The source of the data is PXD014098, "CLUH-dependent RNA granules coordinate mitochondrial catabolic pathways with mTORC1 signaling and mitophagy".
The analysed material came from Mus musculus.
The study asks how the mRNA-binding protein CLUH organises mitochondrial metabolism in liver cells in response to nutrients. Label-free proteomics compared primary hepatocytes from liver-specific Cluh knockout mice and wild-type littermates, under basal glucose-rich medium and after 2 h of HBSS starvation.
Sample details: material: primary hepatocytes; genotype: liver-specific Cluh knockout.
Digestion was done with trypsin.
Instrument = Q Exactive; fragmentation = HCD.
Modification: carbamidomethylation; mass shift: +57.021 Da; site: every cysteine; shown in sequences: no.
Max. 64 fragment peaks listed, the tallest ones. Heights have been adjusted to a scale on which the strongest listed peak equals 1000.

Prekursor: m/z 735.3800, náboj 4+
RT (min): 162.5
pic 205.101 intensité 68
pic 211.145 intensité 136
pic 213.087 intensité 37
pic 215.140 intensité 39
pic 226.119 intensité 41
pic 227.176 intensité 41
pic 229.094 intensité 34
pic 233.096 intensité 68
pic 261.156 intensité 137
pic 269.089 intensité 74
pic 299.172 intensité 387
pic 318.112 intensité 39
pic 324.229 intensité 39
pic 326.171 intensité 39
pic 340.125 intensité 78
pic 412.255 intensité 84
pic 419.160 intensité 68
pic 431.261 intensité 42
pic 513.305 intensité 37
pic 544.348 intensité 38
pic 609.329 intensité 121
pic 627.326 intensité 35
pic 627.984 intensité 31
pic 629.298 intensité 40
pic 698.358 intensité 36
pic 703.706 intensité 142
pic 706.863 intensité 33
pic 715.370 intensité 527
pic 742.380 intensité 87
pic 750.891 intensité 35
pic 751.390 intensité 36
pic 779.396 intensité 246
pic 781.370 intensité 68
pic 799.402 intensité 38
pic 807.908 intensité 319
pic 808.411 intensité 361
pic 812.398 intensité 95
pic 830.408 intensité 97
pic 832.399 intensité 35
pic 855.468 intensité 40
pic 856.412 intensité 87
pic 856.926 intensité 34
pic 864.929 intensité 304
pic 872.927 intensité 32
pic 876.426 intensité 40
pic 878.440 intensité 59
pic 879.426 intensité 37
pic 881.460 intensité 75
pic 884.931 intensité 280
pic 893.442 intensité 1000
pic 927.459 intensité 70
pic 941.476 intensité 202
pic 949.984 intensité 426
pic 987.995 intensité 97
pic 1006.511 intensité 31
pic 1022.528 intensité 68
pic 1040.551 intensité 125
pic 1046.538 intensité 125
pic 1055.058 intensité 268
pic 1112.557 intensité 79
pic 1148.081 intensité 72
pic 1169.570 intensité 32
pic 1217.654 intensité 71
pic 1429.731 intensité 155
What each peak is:
ion	m/z
y2	261.156
y4	431.261
y5	544.348
y11	1217.654
y11(2+)	609.329
y13	1429.731
y14(2+)	750.891
y15(2+)	779.396
y16(2+)	807.908
y17(2+)	864.929
y18(2+)	893.442
y19(2+)	949.984
y20(2+)	1006.511
y21(2+)	1055.058
y21(3+)	703.706
y22(2+)	1112.557
y23(2+)	1148.081
b3	299.172
b4	412.255
b5	513.305
b7	715.370
b8	830.408
b9	927.459
b10	1040.551
y13-NH3(2+)	706.863
y14-NH3(2+)	742.380
y16-NH3(2+)	799.402
y17-NH3(2+)	856.412
y18-NH3(2+)	884.931
y19-NH3(2+)	941.476
y21-NH3(2+)	1046.538
b6-NH3	627.326
b7-NH3	698.358
b8-H2O	812.398
b10-H2O	1022.528
internal-TM-CO	205.101
internal-PI	211.145
internal-N[Deamidated]P	213.087
internal-LT	215.140
internal-GAP	226.119
internal-IL	227.176
internal-GNG	229.094
internal-TM	233.096
internal-MAN[Deamidated]	318.112
internal-PII	324.229
internal-N[Deamidated]PI	326.171
internal-TMAN[Deamidated]	419.160
y14(2+) iso1	751.390
y16(2+) iso1	808.411
Peptide candidates:
1) GQILTMAN[Deamidated]PIIGNGGAPDTTARDELGLNK, 0.45